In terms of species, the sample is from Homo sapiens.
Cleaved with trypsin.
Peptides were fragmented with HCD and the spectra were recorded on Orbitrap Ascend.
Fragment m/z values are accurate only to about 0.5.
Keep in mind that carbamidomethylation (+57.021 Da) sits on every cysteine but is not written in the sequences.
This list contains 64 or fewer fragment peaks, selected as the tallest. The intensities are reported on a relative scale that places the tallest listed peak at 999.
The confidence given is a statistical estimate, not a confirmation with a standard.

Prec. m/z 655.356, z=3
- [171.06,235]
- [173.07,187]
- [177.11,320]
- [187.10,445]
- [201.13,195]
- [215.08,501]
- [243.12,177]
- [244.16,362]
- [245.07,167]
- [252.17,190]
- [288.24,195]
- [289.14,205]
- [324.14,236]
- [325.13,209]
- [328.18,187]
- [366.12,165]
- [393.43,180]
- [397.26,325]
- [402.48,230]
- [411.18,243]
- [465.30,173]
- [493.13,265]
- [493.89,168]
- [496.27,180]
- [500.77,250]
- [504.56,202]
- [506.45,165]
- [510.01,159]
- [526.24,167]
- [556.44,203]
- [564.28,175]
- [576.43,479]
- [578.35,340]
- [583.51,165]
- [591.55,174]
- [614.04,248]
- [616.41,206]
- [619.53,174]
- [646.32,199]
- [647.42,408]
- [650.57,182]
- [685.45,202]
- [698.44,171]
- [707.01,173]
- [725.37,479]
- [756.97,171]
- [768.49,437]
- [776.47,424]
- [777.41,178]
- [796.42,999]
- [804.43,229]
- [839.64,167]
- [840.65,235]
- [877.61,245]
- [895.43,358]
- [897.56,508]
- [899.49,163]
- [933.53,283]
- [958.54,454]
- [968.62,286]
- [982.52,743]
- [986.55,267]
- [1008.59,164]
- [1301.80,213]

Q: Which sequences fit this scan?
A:
1. VAPEEHPTLLTEAPLNPK[Label:13C(6)15N(2)]	0.99

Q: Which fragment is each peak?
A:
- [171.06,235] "b(2)"
- [173.07,187] "n/a"
- [177.11,320] "n/a"
- [187.10,445] "n/a"
- [201.13,195] "n/a"
- [215.08,501] "n/a"
- [243.12,177] "n/a"
- [244.16,362] "n/a"
- [245.07,167] "n/a"
- [252.17,190] "y(2)"
- [288.24,195] "n/a"
- [289.14,205] "n/a"
- [324.14,236] "n/a"
- [325.13,209] "n/a"
- [328.18,187] "n/a"
- [366.12,165] "y(3)"
- [393.43,180] "n/a"
- [397.26,325] "b(4)"
- [402.48,230] "n/a"
- [411.18,243] "n/a"
- [465.30,173] "n/a"
- [493.13,265] "n/a"
- [493.89,168] "n/a"
- [496.27,180] "n/a"
- [500.77,250] "n/a"
- [504.56,202] "n/a"
- [506.45,165] "n/a"
- [510.01,159] "n/a"
- [526.24,167] "b(5)"
- [556.44,203] "n/a"
- [564.28,175] "n/a"
- [576.43,479] "y(5)"
- [578.35,340] "n/a"
- [583.51,165] "n/a"
- [591.55,174] "n/a"
- [614.04,248] "n/a"
- [616.41,206] "n/a"
- [619.53,174] "n/a"
- [646.32,199] "n/a"
- [647.42,408] "y(6)"
- [650.57,182] "b(12)-H2O²⁺"
- [685.45,202] "n/a"
- [698.44,171] "n/a"
- [707.01,173] "n/a"
- [725.37,479] "n/a"
- [756.97,171] "n/a"
- [768.49,437] "n/a"
- [776.47,424] "y(7)"
- [777.41,178] "y(7) iso1"
- [796.42,999] "n/a"
- [804.43,229] "n/a"
- [839.64,167] "n/a"
- [840.65,235] "n/a"
- [877.61,245] "y(8)"
- [895.43,358] "n/a"
- [897.56,508] "y(16)²⁺"
- [899.49,163] "n/a"
- [933.53,283] "n/a"
- [958.54,454] "n/a"
- [968.62,286] "n/a"
- [982.52,743] "n/a"
- [986.55,267] "n/a"
- [1008.59,164] "n/a"
- [1301.80,213] "y(12)"

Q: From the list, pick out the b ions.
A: b2, b4 and b5.

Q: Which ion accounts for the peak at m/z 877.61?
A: Ion: y(8). m/z: 877.61. Corresponds to the last 8 residues (TEAPLNPK), charge 1+.

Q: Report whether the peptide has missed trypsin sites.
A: Count: 0.